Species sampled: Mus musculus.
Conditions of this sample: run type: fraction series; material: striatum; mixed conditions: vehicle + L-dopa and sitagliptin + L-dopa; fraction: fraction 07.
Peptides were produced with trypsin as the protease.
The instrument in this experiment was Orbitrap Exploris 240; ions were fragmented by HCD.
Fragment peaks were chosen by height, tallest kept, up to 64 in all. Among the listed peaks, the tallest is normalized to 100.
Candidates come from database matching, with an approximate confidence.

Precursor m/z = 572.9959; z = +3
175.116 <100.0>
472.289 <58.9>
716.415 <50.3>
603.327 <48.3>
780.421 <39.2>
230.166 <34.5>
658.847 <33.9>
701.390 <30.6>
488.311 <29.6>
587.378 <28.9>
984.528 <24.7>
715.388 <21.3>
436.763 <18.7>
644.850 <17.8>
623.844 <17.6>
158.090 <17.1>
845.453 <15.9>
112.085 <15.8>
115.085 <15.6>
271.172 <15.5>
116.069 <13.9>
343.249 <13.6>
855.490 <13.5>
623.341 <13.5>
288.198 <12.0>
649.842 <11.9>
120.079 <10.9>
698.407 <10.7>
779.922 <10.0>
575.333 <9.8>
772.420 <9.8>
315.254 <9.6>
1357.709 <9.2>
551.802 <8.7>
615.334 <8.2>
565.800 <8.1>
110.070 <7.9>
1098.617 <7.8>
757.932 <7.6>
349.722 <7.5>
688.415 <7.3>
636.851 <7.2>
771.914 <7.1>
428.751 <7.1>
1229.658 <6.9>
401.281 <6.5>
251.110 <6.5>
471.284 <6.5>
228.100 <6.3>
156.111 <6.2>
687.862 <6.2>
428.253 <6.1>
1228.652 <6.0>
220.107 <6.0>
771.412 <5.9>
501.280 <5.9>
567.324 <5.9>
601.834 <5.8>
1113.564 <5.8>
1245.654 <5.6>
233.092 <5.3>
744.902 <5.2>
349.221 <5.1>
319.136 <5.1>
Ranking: {"[+229.1629]-IEMLEREVSLLR": "99%"}
Modifications: a TMT 6/10/11-plex tag on the N-terminus; Bonds covered: 11 of 11; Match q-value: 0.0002; From protein: Tenascin-R (Tnr, Q8BYI9); Position in protein: 141-152; Taxon: Mus musculus; Observed mass: 1715.966 Da; Stretches of unproven order: none
Fragment assignments: [(175.116, "y1"), (472.289, "b2"), (716.415, "b4"), (603.327, "b3"), (230.166, "tag ion"), (658.847, "b9^2"), (488.311, "y4"), (587.378, "y5"), (984.528, "b6-NH3"), (715.388, "b10^2"), (436.763, "y7^2"), (623.844, "y10^2 M+1"), (158.090, "y1-NH3"), (845.453, "b5"), (112.085, "Imm-R-NH3"), (271.172, "y2-NH3"), (343.249, "b1"), (855.490, "y7-NH3"), (623.341, "y10^2"), (288.198, "y2"), (649.842, "b9-H2O^2"), (698.407, "b4-H2O"), (575.333, "a3"), (315.254, "a1"), (615.334, "b8^2"), (565.800, "b7^2"), (688.415, "a4"), (1229.658, "b8"), (401.281, "y3"), (471.284, "y4-NH3"), (687.862, "y11^2"), (428.253, "y7-NH3^2"), (1228.652, "y10-NH3"), (501.280, "b6^2"), (1113.564, "b7-NH3")]